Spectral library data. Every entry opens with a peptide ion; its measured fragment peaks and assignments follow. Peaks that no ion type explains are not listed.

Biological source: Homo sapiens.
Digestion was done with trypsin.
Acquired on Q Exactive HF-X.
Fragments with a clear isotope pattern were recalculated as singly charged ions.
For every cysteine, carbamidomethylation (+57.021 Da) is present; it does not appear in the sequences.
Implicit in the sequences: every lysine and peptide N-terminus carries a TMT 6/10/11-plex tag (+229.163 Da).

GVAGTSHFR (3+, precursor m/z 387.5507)
110.071	87	H immonium
112.087	9	R-NH3 immonium
120.081	11	F immonium
158.092	22	y1-NH3+
175.119	100	y1+
197.103	6	internal SH-CO
225.098	21	internal SH
230.127	29	y3++
230.170	71	cleaved tag
259.197	6	a1+
285.135	7	internal HF
287.191	39	b1+
305.160	11	y2-NH3+
322.187	59	y2+
358.265	46	a2+
429.302	8	a3+
442.220	9	y3-NH3+
457.297	47	b3+
459.246	34	y3+
514.319	51	b4+
546.278	53	y4+
587.372	9	a5+
597.355	9	b5-H2O+
615.367	7	b5+
647.325	7	y5+
704.347	11	y6+
Chance of being right: 99%

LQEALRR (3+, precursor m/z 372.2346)
101.071	5	Q immonium
102.055	8	E immonium
112.087	9	R-NH3 immonium
157.108	2	y1-H2O+
158.092	4	y1-NH3+
175.119	36	y1+
222.656	2	y3++
230.170	17	cleaved tag
249.661	2	y4-NH3++
314.193	10	y2-NH3+
315.259	8	a1+
343.254	23	b1+
427.277	15	y3-NH3+
443.317	3	a2+
444.303	2	y3+
454.286	3	b2-NH3+
471.313	22	b2+
498.314	13	y4-NH3+
515.341	29	y4+
572.360	5	a3+
583.329	3	b3-NH3+
600.355	17	b3+
627.357	7	y5-NH3+
644.383	3	y5+
671.392	5	b4+
755.415	7	y6-NH3+
772.442	9	y6+
1114.688	100	p+
Chance of being right: 85%
Other possibilities: LQEAIRR, probability 10%

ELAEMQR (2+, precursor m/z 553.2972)
101.071	7	Q immonium
102.055	4	E immonium
104.053	14	M immonium
112.087	7	R-NH3 immonium
158.092	8	y1-NH3+
175.119	43	y1+
230.170	76	cleaved tag
286.151	8	y2-NH3+
303.177	3	y2+
314.171	3	internal LAE
331.218	10	a1+
359.212	18	b1+
417.191	3	y3-NH3+
434.218	16	y3+
444.301	3	a2+
472.297	12	b2+
543.334	20	b3+
634.297	5	y5+
644.382	9	a4+
672.377	43	b4+
747.381	14	y6+
803.417	13	b5+
1105.586	100	p+
Chance of being right: 98%